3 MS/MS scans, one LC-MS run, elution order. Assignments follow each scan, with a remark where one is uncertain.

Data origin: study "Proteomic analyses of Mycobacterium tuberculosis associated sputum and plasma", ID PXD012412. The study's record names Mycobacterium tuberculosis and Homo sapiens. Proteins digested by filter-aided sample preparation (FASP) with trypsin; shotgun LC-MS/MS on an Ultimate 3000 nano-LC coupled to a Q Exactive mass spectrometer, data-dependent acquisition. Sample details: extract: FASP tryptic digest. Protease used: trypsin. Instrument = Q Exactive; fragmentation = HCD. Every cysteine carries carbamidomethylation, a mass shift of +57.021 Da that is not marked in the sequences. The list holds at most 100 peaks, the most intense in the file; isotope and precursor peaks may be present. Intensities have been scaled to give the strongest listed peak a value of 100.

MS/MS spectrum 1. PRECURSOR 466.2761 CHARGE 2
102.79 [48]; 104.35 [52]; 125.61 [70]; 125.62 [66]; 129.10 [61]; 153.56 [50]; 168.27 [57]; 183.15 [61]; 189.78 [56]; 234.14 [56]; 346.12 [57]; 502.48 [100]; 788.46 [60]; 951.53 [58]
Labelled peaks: none
Best candidate: unknown

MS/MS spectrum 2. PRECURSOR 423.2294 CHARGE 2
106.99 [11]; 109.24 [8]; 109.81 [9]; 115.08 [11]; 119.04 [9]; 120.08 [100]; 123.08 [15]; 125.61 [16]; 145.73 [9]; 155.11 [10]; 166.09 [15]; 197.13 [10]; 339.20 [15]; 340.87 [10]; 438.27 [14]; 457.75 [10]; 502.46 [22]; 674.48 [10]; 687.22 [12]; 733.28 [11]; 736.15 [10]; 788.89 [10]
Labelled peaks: 166.09 -> y1 +F, 197.13 -> b2 +VP, 438.27 -> b4 +LQ, 339.20 -> int PLQ, 120.08 -> immonium F
Best candidate: VPLQQNF, low, 50%

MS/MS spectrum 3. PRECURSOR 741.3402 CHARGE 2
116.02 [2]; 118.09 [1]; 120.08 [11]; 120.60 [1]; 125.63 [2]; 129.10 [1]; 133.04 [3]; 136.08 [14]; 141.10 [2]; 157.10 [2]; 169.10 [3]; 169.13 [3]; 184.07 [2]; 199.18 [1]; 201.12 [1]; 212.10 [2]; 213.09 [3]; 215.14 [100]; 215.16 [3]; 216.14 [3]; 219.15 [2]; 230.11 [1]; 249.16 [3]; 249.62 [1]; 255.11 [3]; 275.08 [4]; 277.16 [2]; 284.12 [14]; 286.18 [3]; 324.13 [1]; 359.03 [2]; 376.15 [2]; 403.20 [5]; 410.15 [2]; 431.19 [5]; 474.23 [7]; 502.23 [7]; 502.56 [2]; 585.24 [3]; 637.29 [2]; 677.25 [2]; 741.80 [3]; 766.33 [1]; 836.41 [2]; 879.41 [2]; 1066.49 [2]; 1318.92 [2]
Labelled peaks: 118.09 -> y1 +V, 215.14 -> y2 +P, 286.18 -> y3 +A, 879.41 -> y8, 275.08 -> b3 +GGC, 766.33 -> b8, 585.24 -> b7-H2O, 141.10 -> int AP-CO, 169.10 -> int AP, 213.09 -> int PD, 249.16 -> int LY-CO, 277.16 -> int LY, 284.12 -> int PDA, 376.15 -> int YPD, 431.19 -> int PDAF, 502.23 -> int PDAFA, 120.08 -> immonium F, 133.04 -> immonium C(cam), 136.08 -> immonium Y, 216.14 -> y2 iso1
Best candidate: GGCASGLYPDAFAPV, medium, 75%